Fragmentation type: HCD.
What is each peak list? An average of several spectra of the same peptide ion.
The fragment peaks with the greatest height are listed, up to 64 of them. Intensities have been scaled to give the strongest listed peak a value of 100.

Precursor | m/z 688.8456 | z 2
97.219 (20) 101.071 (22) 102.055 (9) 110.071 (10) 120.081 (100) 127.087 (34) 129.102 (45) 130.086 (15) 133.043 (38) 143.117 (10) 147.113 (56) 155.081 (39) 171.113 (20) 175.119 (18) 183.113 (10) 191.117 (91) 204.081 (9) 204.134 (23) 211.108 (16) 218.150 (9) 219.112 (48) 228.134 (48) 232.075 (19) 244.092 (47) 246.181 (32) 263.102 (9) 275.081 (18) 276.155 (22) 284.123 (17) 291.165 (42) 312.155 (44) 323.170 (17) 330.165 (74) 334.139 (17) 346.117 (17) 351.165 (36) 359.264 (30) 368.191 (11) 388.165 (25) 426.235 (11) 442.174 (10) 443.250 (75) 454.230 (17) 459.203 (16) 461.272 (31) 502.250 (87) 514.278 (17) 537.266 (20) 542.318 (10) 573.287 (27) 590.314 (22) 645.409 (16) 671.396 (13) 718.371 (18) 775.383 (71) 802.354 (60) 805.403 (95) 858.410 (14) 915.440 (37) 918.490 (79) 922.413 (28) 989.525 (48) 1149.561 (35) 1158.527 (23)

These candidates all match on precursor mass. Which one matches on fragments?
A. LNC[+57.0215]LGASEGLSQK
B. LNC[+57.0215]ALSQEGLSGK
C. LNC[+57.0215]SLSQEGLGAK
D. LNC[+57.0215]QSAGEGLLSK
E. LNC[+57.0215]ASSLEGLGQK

Answer: B
Matched b and y ion counts: 5 for A, 13 for B, 6 for C, 5 for D and 7 for E.

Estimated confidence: confident
Labelled peaks:
101.071 Imm-Q
102.055 Imm-E
129.102 y1-H2O
130.086 y1-NH3
133.043 Imm-C(cam)
147.113 y1
204.134 y2
211.108 b2-NH3
228.134 b2
291.165 y3
346.117 internal NC[+57.0215]A
388.165 b3
442.174 b4-NH3
459.203 b4
461.272 y5
573.287 y6-NH3
590.314 y6
718.371 y7
805.403 y8
918.490 y9
989.525 y10
1149.561 y11